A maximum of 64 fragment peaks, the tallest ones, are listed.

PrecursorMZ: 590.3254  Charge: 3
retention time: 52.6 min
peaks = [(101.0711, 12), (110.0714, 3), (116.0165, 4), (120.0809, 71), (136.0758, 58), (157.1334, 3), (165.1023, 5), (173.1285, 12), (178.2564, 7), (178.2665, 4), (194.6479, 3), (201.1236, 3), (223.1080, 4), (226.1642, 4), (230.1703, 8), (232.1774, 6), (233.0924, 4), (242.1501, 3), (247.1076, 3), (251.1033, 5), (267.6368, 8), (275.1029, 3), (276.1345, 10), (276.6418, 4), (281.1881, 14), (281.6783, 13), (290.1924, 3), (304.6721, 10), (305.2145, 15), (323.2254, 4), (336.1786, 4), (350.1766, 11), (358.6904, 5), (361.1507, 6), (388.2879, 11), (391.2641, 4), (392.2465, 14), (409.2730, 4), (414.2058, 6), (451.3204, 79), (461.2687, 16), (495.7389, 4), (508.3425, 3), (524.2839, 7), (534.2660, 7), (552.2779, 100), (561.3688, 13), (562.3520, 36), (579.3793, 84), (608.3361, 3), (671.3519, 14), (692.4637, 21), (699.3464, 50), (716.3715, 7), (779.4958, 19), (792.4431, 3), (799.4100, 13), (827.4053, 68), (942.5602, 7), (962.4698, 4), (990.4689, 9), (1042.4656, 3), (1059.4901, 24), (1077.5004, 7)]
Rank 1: [TMTpro]-SC[Carbamidomethyl]FQYSIQK[TMTpro]
Confidence in the match: 99%
Mass error: +3.9 ppm
Cleavages seen: 8 of 8
Measured neutral mass: 1767.954 Da
Assigned peaks:
451.32 → y1
226.16 → y1++
579.38 → y2
290.19 → y2++
692.46 → y3
779.50 → y4
942.56 → y5
392.25 → b1
552.28 → b2
699.35 → b3
827.41 → b4
990.47 → b5
1077.50 → b6
561.37 → y2-H2O
562.35 → y2-NH3
281.68 → y2-NH3++
534.27 → b2-H2O
1059.49 → b6-H2O
524.28 → a2
671.35 → a3
799.41 → a4
962.47 → a5
173.13 → internal SI-CO
201.12 → internal SI
223.11 → internal YS-CO
233.09 → internal YS-H2O
242.15 → internal IQ
251.10 → internal YS
276.13 → internal FQ
101.07 → imm Q
120.08 → imm F
136.08 → imm Y
305.21 → intact tag

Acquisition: The material is from Mus musculus. Sample conditions: material: heart. Enzyme used for proteolysis: trypsin. Acquisition: HCD on Orbitrap Fusion Lumos.